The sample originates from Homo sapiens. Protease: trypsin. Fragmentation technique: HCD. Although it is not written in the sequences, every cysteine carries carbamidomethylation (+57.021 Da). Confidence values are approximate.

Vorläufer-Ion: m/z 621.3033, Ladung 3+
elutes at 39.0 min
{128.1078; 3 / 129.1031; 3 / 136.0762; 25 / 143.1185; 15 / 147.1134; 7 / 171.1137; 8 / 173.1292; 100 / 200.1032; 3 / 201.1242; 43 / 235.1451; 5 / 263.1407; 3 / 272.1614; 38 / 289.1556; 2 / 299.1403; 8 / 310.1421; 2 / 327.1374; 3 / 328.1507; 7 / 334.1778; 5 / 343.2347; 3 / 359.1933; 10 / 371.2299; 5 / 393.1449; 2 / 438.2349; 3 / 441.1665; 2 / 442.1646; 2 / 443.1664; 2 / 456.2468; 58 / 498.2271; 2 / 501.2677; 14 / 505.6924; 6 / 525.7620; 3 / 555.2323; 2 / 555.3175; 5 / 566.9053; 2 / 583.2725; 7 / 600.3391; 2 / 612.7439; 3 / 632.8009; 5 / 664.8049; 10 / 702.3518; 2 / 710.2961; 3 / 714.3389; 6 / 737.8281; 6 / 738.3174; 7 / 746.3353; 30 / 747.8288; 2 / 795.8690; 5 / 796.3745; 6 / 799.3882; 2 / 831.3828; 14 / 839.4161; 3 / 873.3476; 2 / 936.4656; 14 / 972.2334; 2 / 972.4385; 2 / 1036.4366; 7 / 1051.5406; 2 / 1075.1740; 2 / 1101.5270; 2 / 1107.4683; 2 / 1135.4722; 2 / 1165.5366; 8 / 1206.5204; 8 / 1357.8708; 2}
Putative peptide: SIAVYYDNPHM(ox)VPPDK
Posterior probability: 0.99
Modifications: oxidation on M11 | Monoisotopic mass: 1860.8716 Da | Share of listed intensity explained: 84% | Bonds covered: 13 of 15 | Protein: Testis-expressed protein 264 (TEX264, Q9Y6I9) | Location: 76-91 | Organism: Homo sapiens | Observed mass: 1860.888 Da | Order not shown by the fragments: S1-I2, P14-D15
Peak identities:
y1+: 147.11
y3+: 359.19
y4+: 456.25
y5+: 555.32
y6+: 702.35
y7+: 839.42
y8+: 936.47
y9++: 525.76
y10+: 1165.54
y10++: 583.27
y11++: 664.80
y12++: 746.34
y13++: 795.87
y14++: 831.38
b2+: 201.12
b3+: 272.16
b4+: 371.23
y1-H2O+: 129.10
y4-H2O+: 438.23
y11-CH4SO++: 632.80
y12-CH4SO++: 714.34
y12-NH3++: 737.83
y14-CH4SO++: 799.39
a2+: 173.13
a4+: 343.23
int(AV-CO): 143.12
int(AV): 171.11
int(VY-CO): 235.15
int(VY): 263.14
int(YY-CO): 299.14
int(PPD): 310.14
int(YY): 327.14
int(AVY): 334.18
int(YDN): 393.14
int(YYD): 442.16
imm. Y: 136.08
y13++ 13C: 796.37